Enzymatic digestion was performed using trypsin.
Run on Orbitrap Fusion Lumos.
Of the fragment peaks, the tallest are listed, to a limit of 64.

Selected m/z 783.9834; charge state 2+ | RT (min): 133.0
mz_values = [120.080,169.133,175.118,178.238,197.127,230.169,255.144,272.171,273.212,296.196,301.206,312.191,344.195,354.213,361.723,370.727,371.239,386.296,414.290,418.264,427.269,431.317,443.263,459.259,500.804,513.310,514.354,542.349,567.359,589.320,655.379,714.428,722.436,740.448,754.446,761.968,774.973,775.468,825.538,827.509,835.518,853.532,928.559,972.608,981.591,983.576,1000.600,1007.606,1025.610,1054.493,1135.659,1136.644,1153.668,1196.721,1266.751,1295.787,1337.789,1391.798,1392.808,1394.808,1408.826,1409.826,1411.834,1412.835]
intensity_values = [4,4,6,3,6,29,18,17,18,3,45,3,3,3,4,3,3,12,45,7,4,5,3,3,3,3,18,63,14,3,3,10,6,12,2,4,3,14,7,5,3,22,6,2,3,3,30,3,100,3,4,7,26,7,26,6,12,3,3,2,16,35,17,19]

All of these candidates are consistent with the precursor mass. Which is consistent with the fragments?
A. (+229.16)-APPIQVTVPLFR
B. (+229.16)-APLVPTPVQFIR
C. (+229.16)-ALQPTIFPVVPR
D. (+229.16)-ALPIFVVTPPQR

The answer is C.

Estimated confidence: 0.99
Peak assignments: 120.080 is imm F; 169.133 is int. PV-CO; 175.118 is y1; 197.127 is int. PV; 230.169 is whole tag; 255.144 is y2-NH3; 272.171 is y2; 273.212 is a1; 296.196 is int. PVV; 301.206 is b1; 312.191 is int. PTI; 344.195 is int. FPV; 354.213 is y3-NH3; 371.239 is y3; 386.296 is a2; 414.290 is b2; 443.263 is int. FPVV; 459.259 is int. PTIF; 513.310 is y9^2; 514.354 is a3; 542.349 is b3; 567.359 is y5; 655.379 is int. PTIFPV; 714.428 is y6; 722.436 is b5-H2O; 740.448 is b5; 774.973 is precursor-H2O^2; 775.468 is precursor-NH3^2; 825.538 is a6; 827.509 is y7; 835.518 is b6-H2O; 853.532 is b6; 928.559 is y8; 972.608 is a7; 983.576 is b7-NH3; 1000.600 is b7; 1007.606 is y9-H2O; 1025.610 is y9; 1135.659 is y10-H2O; 1136.644 is y10-NH3; 1153.668 is y10; 1196.721 is b9; 1266.751 is y11; 1295.787 is b10